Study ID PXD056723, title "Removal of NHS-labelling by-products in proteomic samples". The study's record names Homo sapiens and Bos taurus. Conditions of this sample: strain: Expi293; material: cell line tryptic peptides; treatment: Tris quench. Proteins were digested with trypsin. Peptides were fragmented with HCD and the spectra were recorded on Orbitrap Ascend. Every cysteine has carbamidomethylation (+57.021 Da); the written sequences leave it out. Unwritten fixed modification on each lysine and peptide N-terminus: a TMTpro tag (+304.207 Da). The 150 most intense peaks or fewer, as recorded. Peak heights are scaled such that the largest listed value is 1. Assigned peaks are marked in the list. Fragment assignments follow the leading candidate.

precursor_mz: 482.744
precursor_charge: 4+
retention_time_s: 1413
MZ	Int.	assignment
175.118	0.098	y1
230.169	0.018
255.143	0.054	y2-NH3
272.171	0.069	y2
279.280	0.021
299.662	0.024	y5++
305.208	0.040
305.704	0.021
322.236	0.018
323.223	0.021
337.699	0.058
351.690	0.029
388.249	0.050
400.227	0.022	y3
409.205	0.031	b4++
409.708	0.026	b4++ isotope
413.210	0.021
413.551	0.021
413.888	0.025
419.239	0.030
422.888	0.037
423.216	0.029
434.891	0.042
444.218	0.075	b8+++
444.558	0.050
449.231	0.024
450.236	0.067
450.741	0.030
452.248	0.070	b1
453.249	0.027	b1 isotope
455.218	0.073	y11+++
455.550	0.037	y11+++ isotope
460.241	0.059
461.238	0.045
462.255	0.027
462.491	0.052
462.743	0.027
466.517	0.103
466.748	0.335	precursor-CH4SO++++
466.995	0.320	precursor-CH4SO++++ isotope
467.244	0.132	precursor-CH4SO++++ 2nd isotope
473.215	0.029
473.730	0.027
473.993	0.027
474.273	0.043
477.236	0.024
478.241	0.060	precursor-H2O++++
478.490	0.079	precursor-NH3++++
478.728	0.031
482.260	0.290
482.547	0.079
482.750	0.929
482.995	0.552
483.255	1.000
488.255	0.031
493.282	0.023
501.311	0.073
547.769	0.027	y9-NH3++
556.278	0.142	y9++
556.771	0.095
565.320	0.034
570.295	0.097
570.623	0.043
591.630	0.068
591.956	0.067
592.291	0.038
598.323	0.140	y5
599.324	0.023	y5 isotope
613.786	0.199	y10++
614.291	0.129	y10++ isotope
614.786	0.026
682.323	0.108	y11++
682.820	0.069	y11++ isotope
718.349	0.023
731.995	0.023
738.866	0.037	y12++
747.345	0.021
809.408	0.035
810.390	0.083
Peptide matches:
  M[+15.9949]LHDNRNEPTQPR - 99%
Matched intensity: 34%; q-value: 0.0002; Observed mass: 1926.947 Da; Residues whose order the peaks leave open: N5-E8, P9-T10